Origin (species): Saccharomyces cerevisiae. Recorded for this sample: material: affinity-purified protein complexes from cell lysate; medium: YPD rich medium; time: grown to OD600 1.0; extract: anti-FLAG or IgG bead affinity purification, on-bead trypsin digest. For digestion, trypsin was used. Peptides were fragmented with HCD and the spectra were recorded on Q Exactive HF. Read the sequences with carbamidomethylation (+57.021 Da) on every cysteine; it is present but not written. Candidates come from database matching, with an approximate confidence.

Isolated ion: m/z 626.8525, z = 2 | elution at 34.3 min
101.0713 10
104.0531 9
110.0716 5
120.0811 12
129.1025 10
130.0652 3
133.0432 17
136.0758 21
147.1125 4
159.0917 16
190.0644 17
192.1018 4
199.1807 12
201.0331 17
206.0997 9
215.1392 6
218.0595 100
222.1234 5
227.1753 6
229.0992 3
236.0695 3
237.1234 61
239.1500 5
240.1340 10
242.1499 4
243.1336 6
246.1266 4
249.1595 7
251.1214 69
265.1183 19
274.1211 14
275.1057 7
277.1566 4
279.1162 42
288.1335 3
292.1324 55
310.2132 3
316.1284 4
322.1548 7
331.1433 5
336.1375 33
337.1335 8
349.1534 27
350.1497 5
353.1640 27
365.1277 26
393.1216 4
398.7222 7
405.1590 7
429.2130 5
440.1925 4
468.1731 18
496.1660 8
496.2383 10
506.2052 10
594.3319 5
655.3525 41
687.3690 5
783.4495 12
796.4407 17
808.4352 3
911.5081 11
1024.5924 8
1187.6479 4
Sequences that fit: unassigned
Measured neutral mass: 1251.690 Da